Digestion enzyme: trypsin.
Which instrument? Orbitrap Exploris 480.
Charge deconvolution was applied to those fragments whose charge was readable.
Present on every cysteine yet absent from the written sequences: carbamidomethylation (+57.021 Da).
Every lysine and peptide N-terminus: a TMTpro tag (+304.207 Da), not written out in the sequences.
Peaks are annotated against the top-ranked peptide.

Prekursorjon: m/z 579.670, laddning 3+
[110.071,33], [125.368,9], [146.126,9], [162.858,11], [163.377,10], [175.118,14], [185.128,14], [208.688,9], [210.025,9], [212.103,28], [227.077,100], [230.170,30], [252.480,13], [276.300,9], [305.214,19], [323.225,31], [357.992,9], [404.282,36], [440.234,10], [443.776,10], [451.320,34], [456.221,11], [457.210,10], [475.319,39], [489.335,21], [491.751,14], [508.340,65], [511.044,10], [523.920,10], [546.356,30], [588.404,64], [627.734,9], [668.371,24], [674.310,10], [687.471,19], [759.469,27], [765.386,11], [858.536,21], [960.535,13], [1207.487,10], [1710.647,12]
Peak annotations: 508.340 y2, 588.404 b3, 475.319 b2, 404.282 b1, 451.320 y1, 668.371 y3, 858.536 b6, 305.214 cleaved tag, 687.471 b4, 765.386 y4-NH3, 440.234 y5²⁺
Ranked matches:
- VALVGNPNCGK, 99%
Elemental formula: C63[13C]14H131N17[15N]4O21S | Intensity explained: 39% | Order taken from the database: G5-N6, P7-N8